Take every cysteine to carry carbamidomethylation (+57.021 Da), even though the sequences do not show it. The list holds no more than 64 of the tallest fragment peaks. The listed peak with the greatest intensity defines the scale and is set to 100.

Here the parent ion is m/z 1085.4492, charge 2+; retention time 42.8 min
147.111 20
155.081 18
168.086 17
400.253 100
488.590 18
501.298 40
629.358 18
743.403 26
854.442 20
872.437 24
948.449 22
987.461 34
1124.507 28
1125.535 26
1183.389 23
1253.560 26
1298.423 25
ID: FASDDEHDEHDENGATGPVK
Certainty: 90%
PTMs: none | Chemical formula: C89H128N26O38 | Precursor error: -2.0 ppm | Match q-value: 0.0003 | Species: Homo sapiens | Measured neutral mass: 2168.884 Da
Fragment assignments: {"400.253": "y_4+", "501.298": "y_5+", "987.461": "y_10+", "1124.507": "y_11+", "1253.560": "y_12+", "743.403": "y_8+", "1298.423": "b_11+", "872.437": "y_9+", "147.111": "y_1+", "854.442": "y_9-H2O+", "629.358": "y_7+", "155.081": "internal-GP"}

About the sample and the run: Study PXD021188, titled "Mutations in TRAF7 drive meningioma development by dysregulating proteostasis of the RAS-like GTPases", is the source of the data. Sample from Homo sapiens. Sample details: material: primary meningeal cells; extract: tryptic digest, total proteome. Peptides were generated by digestion with trypsin. MS/MS acquired on Q Exactive HF.